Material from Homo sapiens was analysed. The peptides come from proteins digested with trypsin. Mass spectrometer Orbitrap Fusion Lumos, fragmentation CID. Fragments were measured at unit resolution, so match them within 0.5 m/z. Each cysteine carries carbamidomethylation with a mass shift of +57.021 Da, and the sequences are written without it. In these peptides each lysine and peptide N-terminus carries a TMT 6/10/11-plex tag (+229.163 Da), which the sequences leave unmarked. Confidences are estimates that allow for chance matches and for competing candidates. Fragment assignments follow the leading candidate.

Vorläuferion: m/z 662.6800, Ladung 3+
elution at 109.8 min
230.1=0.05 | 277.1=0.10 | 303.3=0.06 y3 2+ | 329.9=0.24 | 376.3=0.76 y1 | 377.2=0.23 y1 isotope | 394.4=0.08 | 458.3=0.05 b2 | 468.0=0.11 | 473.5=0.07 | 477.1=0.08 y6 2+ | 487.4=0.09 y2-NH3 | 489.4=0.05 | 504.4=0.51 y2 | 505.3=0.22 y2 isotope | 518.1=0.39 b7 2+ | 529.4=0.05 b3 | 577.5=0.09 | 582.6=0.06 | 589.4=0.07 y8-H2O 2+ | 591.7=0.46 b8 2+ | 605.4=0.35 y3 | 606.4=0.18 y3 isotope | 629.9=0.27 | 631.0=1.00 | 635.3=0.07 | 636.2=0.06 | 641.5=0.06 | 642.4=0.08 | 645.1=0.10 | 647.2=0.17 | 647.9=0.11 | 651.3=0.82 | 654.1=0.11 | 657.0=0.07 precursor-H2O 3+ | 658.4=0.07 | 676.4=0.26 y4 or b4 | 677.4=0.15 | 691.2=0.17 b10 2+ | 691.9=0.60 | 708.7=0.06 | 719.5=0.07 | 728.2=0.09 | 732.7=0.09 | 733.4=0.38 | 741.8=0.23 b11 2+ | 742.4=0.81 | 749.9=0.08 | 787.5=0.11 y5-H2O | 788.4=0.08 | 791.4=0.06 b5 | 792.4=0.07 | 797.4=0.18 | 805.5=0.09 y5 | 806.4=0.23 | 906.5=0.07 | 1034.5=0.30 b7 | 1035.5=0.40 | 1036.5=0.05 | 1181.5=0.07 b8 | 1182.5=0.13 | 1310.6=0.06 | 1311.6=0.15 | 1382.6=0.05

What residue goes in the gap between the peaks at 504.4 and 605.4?
The difference is 101.0, which corresponds to threonine (T), residue mass 101.0.

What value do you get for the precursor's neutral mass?
First m/z − 1.00728, then × 3: 1985.018 Da.

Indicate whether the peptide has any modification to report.
No, none to report.

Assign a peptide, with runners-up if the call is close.
VEAFDNEFEATQK
Conf.: confident, 99%

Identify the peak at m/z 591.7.
The m/z 591.7 peak is b8 2+, meaning the first 8 residues (VEAFDNEF), charge 2+.

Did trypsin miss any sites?
None present.

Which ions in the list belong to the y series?
y1, y2, y3, y5 and y6.